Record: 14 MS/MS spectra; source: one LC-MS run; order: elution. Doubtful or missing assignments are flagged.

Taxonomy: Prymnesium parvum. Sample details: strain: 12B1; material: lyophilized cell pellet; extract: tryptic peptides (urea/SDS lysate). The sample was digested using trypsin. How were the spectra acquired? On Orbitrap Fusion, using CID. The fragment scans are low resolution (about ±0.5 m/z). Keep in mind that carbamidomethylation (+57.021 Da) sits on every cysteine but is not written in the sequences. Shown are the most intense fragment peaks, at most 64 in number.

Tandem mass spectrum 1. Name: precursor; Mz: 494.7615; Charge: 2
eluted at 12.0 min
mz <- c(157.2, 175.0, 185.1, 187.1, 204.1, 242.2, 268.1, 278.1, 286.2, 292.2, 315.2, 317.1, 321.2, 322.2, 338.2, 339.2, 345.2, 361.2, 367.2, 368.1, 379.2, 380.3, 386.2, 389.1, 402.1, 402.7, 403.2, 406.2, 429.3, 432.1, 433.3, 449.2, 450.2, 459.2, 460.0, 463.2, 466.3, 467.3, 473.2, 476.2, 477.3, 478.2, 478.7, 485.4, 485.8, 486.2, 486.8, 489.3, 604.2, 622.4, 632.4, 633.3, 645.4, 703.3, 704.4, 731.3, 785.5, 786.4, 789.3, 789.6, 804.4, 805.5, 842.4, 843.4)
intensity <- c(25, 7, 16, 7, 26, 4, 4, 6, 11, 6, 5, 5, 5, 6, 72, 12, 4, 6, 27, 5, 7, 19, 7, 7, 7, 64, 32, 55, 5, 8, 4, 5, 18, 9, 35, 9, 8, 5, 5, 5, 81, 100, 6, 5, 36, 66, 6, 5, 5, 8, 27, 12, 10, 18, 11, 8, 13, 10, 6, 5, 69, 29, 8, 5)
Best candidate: AITAHQYGK 0.99
Modified residues: none
Neutral mass: 987.508 Da
Marked peaks: 204.1 = y2, 367.2 = y3, 632.4 = y5, 703.3 = y6, 804.4 = y7, 402.7 = y7^2, 459.2 = y8^2, 185.1 = b2, 286.2 = b3, 622.4 = b6, 785.5 = b7, 842.4 = b8, 187.1 = y2-17, 478.2 = y4-17, 450.2 = y8-18^2, 268.1 = b3-18, 476.2 = b5-18, 604.2 = b6-18, 157.2 = a2, 466.3 = a5, 486.2 = parent-18^2, 368.1 = y3+i, 633.3 = y5+i, 805.5 = y7+i, 843.4 = b8+i

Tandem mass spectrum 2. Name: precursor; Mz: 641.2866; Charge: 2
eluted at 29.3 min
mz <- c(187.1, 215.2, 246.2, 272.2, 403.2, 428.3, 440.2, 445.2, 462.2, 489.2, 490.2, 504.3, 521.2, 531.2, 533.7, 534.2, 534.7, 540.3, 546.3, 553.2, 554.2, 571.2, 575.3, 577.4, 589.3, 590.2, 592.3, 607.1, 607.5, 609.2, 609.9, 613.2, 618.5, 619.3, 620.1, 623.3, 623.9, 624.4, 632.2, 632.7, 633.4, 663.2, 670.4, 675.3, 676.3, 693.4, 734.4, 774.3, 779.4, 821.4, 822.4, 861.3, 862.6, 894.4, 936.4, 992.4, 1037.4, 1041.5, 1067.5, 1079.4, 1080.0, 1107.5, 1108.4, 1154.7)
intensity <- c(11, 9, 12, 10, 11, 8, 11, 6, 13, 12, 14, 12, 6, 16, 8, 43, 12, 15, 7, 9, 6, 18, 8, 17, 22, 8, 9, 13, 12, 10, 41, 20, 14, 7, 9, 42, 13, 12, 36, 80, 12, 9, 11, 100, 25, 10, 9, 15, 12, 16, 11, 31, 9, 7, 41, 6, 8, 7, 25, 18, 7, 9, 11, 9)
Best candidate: TTSMSVGEDQAR 0.99
Modified residues: none
Neutral mass: 1280.559 Da
Marked peaks: 246.2 = y2, 489.2 = y4, 618.5 = y5, 675.3 = y6, 774.3 = y7, 861.3 = y8, 992.4 = y9, 1079.4 = y10, 540.3 = y10^2, 607.1 = b6, 1107.5 = b11, 272.2 = b3-18, 403.2 = b4-18, 490.2 = b5-18, 589.3 = b6-18, 632.7 = parent-18^2, 590.2 = b6-18+i, 676.3 = y6+i

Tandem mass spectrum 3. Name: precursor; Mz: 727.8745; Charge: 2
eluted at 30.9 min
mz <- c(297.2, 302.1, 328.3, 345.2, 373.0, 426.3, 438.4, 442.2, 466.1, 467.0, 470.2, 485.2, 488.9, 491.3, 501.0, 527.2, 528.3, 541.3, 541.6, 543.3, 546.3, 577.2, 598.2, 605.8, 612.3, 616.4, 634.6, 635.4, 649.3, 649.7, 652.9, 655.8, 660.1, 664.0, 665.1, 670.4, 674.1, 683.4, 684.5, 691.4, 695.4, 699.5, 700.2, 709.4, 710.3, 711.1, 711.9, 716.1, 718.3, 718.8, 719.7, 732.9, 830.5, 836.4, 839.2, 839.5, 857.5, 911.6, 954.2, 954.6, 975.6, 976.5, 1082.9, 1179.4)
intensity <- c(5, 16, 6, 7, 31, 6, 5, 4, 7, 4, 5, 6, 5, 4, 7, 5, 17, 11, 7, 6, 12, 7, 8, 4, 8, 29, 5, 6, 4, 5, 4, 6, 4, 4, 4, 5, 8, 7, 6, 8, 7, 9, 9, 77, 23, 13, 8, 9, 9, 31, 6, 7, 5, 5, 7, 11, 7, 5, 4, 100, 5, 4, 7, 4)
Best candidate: DADAKPAAVPGTVDK 0.99
Modified residues: none
Neutral mass: 1453.734 Da
Marked peaks: 616.4 = y6, 857.5 = y9, 954.6 = y10, 302.1 = b3, 373.0 = b4, 975.6 = b11-18, 345.2 = a4, 839.5 = b9 or y9-18, 718.8 = parent-18^2

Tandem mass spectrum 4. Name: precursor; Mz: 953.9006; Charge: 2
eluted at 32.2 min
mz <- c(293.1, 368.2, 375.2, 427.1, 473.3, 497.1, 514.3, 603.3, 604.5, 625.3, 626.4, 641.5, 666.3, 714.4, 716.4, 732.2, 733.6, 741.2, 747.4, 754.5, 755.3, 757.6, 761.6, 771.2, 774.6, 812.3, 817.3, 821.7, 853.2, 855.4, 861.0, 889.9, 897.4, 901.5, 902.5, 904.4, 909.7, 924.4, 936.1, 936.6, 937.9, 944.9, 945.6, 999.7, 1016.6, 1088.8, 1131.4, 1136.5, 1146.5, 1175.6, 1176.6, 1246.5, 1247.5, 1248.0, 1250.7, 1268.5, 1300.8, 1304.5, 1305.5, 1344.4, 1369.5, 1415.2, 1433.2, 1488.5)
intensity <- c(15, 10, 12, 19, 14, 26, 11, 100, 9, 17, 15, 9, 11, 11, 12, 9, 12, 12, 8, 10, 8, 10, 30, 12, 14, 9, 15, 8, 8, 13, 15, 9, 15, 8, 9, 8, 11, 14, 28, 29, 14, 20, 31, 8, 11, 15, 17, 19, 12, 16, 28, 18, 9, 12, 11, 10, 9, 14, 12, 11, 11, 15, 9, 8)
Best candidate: EGSGGGSEASGGEEIGAGGEGR 0.90
Modified residues: none
Neutral mass: 1905.787 Da
Marked peaks: 603.3 = y7, 716.4 = y8, 1175.6 = y13, 1246.5 = y14, 861.0 = y20^2, 732.2 = b9, 1304.5 = b15, 427.1 = b6-18, 514.3 = b7-18, 944.9 = parent-18^2, 604.5 = y7+i, 1247.5 = y14+i, 1305.5 = b15+i

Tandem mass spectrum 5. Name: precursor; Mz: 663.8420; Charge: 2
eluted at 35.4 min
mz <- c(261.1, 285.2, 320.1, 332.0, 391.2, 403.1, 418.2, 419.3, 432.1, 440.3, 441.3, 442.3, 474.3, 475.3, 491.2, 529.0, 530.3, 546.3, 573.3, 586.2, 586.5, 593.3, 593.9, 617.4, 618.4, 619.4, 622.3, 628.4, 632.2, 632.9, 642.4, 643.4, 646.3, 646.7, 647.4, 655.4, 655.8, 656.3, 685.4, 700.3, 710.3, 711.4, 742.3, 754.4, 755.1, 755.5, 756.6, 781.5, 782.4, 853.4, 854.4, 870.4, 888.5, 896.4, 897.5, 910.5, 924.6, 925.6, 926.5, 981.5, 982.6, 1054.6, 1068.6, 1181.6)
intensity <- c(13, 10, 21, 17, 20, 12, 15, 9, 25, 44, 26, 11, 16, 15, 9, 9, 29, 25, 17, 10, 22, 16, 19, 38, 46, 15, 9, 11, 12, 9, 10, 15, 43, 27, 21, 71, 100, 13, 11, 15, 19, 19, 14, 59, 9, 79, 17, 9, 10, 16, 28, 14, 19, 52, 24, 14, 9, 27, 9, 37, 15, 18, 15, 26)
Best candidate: AAMEAVHAQTGLK 0.99
Modified residues: none
Neutral mass: 1325.669 Da
Marked peaks: 418.2 = y4, 546.3 = y5, 617.4 = y6, 754.4 = y7, 853.4 = y8, 924.6 = y9, 628.4 = y12^2, 403.1 = b4, 474.3 = b5, 573.3 = b6, 710.3 = b7, 781.5 = b8, 655.8 = parent-17^2

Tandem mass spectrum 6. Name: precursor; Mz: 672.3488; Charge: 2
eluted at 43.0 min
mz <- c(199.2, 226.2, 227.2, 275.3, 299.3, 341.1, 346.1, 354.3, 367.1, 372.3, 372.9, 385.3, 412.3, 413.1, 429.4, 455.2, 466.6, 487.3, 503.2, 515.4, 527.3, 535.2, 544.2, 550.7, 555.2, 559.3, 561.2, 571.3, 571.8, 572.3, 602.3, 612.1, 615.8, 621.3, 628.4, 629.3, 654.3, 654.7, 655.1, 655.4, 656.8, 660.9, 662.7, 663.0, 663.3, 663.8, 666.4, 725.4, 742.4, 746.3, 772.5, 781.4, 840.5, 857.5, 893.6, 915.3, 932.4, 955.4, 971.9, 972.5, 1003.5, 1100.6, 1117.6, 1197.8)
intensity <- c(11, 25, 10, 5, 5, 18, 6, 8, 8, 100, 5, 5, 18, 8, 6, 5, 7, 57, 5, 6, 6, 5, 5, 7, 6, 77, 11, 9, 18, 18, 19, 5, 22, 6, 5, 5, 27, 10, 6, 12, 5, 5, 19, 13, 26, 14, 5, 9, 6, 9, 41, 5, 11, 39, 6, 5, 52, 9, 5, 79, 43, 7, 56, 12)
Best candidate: LLNACGLDDPKK 0.99
Modified residues: only the fixed ones
Neutral mass: 1342.683 Da
Marked peaks: 275.3 = y2, 372.3 = y3, 487.3 = y4, 602.3 = y5, 772.5 = y7, 932.4 = y8, 1003.5 = y9, 1117.6 = y10, 559.3 = y10^2, 615.8 = y11^2, 227.2 = b2, 341.1 = b3, 412.3 = b4, 572.3 = b5, 629.3 = b6, 742.4 = b7, 857.5 = b8, 972.5 = b9, 354.3 = y3-18, 555.2 = b5-17, 725.4 = b7-17, 840.5 = b8-17, 955.4 = b9-17, 199.2 = a2, 663.3 = parent-18^2

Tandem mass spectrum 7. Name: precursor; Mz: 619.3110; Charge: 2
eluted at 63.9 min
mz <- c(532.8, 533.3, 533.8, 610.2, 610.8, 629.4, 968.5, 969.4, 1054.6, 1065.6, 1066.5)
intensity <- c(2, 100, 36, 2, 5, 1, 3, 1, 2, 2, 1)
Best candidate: TAPPGYAYIER 0.60
Neutral mass: 1236.607 Da
Marked peaks: 968.5 = y8, 1065.6 = y9, 533.3 = y9^2, 969.4 = y8+i, 1066.5 = y9+i

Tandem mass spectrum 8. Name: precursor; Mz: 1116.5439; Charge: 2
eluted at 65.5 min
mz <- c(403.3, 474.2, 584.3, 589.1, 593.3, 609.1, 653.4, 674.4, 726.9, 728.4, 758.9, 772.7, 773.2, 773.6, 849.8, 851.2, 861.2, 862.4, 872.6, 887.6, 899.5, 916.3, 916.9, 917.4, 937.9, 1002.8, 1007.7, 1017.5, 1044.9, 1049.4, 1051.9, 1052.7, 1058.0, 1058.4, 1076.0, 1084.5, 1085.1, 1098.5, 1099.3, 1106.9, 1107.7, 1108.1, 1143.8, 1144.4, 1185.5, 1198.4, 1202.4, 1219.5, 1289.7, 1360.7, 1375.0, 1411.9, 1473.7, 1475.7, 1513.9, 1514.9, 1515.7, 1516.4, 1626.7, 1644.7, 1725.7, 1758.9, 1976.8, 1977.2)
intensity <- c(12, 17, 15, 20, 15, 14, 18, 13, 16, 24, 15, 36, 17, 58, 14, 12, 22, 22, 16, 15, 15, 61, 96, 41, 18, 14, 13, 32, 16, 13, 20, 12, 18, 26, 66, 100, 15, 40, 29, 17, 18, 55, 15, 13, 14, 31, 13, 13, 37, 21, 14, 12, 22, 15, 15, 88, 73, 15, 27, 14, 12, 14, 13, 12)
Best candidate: QVLEM[Oxidation]AALASNAANKDDAIDR 0.99
Modified residues: oxidation on M5
Neutral mass: 2231.073 Da
Marked peaks: 403.3 = y3, 474.2 = y4, 589.1 = y5, 1017.5 = y9, 1202.4 = y11, 1289.7 = y12, 1360.7 = y13, 1473.7 = y14, 772.7 = y15^2, 872.6 = b8, 1144.4 = b11, 1758.9 = b17, 1185.5 = y11-17, 1626.7 = b16-17, 1107.7 = parent-18^2

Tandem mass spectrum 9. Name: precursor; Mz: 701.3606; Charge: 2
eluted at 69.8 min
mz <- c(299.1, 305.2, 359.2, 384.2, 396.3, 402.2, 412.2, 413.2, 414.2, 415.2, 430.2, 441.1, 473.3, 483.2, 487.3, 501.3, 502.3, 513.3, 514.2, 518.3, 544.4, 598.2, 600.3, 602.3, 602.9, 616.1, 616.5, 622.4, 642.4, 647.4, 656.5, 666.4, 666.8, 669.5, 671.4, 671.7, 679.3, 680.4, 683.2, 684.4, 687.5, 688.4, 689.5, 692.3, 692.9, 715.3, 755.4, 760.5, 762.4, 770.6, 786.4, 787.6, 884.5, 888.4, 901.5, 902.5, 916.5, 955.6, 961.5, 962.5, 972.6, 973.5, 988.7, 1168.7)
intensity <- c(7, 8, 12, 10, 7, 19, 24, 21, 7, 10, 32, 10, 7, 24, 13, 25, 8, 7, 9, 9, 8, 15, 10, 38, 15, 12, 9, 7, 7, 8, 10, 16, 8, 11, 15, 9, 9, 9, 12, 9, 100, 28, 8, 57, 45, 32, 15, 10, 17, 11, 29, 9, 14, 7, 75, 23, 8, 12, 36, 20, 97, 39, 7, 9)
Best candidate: SDGGLADVPLTAASK 0.99
Modified residues: none
Neutral mass: 1400.707 Da
Marked peaks: 305.2 = y3, 687.5 = y7, 786.4 = y8, 901.5 = y9, 972.6 = y10, 600.3 = y13^2, 430.2 = b5, 501.3 = b6, 616.1 = b7, 715.3 = b8, 1168.7 = b13, 359.2 = y4-17, 299.1 = b4-18, 412.2 = b5-18, 483.2 = b6-18, 598.2 = b7-18, 402.2 = a5, 473.3 = a6, 692.3 = parent-18^2, 502.3 = b6+i, 688.4 = y7+i, 787.6 = y8+i, 902.5 = y9+i, 973.5 = y10+i

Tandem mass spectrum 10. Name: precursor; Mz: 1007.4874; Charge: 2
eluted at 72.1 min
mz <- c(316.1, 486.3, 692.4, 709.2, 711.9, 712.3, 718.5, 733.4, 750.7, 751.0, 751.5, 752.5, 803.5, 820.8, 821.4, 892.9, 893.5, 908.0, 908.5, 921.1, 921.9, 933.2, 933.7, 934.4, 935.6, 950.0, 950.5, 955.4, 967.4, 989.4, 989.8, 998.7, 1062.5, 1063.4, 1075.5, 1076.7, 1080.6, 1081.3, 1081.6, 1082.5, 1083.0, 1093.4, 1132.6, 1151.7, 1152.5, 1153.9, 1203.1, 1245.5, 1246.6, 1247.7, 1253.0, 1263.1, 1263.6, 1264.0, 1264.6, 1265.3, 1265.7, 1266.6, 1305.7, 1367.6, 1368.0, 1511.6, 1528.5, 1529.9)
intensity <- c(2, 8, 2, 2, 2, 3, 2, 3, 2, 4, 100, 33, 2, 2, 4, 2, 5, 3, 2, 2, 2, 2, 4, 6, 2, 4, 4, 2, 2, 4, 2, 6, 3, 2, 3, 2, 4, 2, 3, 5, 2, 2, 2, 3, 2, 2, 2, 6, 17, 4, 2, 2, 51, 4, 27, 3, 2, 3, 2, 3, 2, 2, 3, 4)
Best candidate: EAYETDQANAGIPPAPEIK 0.90
Modified residues: none
Neutral mass: 2012.960 Da
Marked peaks: 486.3 = y4, 751.5 = y7, 1305.7 = y13, 709.2 = b6, 908.5 = b8, 1093.4 = b10, 1263.6 = b12, 1528.5 = b15, 733.4 = y7-18, 1075.5 = b10-18, 1245.5 = b12-18, 1246.6 = b12-17, 1511.6 = b15-17, 752.5 = y7+i, 1247.7 = b12-17+i

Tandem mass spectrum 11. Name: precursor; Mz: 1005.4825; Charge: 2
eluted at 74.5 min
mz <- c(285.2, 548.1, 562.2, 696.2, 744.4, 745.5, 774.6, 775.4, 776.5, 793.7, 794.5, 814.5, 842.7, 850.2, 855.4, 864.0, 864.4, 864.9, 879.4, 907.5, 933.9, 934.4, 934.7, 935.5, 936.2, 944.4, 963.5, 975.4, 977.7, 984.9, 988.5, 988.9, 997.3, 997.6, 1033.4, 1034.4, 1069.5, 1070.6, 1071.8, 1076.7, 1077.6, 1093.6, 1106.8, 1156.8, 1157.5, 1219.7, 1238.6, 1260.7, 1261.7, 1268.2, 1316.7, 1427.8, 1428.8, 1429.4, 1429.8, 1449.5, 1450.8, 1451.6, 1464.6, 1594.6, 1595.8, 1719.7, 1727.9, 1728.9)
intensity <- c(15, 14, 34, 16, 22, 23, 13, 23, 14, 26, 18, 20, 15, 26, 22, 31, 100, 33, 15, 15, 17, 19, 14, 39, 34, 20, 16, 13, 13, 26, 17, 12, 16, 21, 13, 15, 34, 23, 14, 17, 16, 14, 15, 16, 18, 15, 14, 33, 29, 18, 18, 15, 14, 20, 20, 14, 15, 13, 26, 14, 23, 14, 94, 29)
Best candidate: FHPNSPILAVCPDGCVAR 0.90
Modified residues: only the fixed ones
Neutral mass: 2008.950 Da
Marked peaks: 562.2 = y5, 774.6 = y7, 934.4 = y8, 1033.4 = y9, 1427.8 = y13, 285.2 = b2, 1076.7 = b10, 775.4 = b7-18, 1219.7 = b11-17, 1316.7 = b12-17, 1428.8 = y13+i

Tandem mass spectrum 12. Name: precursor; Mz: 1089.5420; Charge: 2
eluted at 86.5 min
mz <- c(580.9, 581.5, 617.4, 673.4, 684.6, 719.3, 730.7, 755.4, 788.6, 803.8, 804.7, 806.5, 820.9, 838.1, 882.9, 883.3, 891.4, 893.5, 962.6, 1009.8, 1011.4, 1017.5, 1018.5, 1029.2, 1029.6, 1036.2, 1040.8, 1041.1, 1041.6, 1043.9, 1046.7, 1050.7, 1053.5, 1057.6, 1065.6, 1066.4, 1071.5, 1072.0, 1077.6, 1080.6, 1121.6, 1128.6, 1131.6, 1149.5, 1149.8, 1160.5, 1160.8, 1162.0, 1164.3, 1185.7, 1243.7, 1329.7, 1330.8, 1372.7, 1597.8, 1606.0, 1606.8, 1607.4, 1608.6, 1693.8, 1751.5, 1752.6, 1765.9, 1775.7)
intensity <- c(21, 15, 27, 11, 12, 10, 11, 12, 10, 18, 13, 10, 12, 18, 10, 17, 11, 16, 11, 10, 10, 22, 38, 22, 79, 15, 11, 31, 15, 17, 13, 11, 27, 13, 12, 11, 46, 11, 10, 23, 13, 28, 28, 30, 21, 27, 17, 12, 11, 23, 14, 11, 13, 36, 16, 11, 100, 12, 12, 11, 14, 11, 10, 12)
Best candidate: GVNLTSPHEDVPAEDVVMLR 0.90
Modified residues: none
Neutral mass: 2177.069 Da
Marked peaks: 617.4 = y5, 1029.6 = y9, 1128.6 = y10, 1243.7 = y11, 1372.7 = y12, 755.4 = y13^2, 1606.8 = y14, 1693.8 = y15, 806.5 = b8, 1050.7 = b10, 1149.5 = b11, 1131.6 = b11-18, 1011.4 = y9-18 or y18^2, 1080.6 = parent-18^2

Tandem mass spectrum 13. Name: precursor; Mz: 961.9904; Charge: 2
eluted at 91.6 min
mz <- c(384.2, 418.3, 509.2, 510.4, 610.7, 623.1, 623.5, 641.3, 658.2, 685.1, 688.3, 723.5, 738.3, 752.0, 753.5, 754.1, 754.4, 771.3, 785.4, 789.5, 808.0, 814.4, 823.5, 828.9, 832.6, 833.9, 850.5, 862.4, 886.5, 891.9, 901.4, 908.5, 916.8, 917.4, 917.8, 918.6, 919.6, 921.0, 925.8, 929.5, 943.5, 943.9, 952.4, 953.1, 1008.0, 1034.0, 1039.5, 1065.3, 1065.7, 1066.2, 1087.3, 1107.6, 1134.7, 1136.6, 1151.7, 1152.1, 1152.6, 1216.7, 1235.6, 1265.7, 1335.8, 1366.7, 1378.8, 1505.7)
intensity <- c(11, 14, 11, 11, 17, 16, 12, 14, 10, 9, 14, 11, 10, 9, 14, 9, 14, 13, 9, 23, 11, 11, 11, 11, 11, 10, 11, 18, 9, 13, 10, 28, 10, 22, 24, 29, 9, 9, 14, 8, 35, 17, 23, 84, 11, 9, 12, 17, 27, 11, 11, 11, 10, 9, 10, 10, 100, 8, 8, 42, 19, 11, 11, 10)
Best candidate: QASGGGSLLSFETGNVALSK 0.90
Modified residues: none
Neutral mass: 1921.966 Da
Marked peaks: 418.3 = y4, 688.3 = y7, 789.5 = y8, 918.6 = y9, 1065.7 = y10, 1152.6 = y11, 1265.7 = y12, 1378.8 = y13, 862.4 = y18^2, 658.2 = b8, 771.3 = b9, 1235.6 = b13, 1505.7 = b16, 901.4 = y9-17, 384.2 = b5-17, 641.3 = b8-17, 753.5 = b9-18, 953.1 = parent-18^2, 919.6 = y9+i

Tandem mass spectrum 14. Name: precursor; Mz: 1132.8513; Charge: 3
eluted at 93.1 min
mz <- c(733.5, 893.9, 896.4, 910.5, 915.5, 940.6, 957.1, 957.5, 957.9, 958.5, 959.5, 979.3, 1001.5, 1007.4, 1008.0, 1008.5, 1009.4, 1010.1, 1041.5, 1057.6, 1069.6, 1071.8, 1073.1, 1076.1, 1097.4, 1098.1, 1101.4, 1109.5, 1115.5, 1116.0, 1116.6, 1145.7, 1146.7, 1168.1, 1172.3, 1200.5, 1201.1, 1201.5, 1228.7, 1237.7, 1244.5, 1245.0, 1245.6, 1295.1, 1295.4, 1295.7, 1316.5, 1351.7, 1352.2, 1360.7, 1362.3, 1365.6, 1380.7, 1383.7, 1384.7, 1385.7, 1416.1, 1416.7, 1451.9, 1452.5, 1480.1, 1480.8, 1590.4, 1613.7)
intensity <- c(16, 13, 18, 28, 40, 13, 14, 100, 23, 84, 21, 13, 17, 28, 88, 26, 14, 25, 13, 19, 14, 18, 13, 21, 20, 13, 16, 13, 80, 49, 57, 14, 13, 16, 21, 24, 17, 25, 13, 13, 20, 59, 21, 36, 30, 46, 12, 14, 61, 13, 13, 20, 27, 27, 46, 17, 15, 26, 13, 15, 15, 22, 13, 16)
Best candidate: YTSSGAELTSGLSEPMGDGSGALTAVPNDHAFEK 0.90
Modified residues: none
Neutral mass: 3395.532 Da
Marked peaks: 957.5 = y8, 1228.7 = y11, 1613.7 = y16, 893.9 = y18^2, 1115.5 = y22^2, 1172.3 = y23^2, 1200.5 = y24^2, 1295.1 = y26^2, 910.5 = b9, 1480.8 = b15, 1076.1 = b23-18^2, 1383.7 = b14 or b29^2